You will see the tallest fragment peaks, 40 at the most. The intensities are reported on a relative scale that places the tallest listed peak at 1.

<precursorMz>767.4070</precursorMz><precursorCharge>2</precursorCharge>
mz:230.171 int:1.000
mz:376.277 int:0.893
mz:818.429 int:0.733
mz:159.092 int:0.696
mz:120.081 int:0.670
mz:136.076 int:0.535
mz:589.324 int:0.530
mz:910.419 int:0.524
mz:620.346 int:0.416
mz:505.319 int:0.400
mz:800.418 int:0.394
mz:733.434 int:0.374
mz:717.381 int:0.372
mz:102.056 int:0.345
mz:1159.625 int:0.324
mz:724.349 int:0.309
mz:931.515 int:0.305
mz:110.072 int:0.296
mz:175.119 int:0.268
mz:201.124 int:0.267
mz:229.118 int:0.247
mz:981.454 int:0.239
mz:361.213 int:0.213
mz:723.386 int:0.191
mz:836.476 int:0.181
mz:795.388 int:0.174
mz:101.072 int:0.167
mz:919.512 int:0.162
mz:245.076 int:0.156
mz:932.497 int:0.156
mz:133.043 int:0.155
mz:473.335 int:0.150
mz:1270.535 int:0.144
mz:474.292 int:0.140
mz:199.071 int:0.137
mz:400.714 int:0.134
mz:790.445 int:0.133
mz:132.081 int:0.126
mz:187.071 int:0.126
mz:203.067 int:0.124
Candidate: (+229.16)-MLDQTLLDLNE
Chance of being right: 99%
Modified residues: a TMT 6/10/11-plex tag on the N-terminus | Molecular formula: C63[13C]4H113N14[15N]O23S | Mass error: +2.3 ppm | Matched intensity: 36% | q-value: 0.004 | Source protein: Isoform 2 of Tropomyosin alpha-3 chain (TPM3, P06753-2) | Location: 237-247 | Peptide ends: one end was not made by the enzyme | Stretches of unproven order: L7-D8, L9-E11
Peak assignments: b1 361.213, b2 474.292, b3 589.324, b4 717.381, b5 818.429, b6 931.515, b8 1159.625, y2-NH3 245.076, b5-H2O 800.418, Q immonium 101.072, E immonium 102.056, intact tag 230.171

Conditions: The sample was obtained from Homo sapiens. Conditions of this sample: run type: fraction series; material: synovial tissue; mixed groups: rheumatoid arthritis pools and osteoarthritis pools; extract: high pH reversed-phase peptide fraction. The protein sample was treated with trypsin for digestion. Instrument and fragmentation method: Q Exactive, HCD.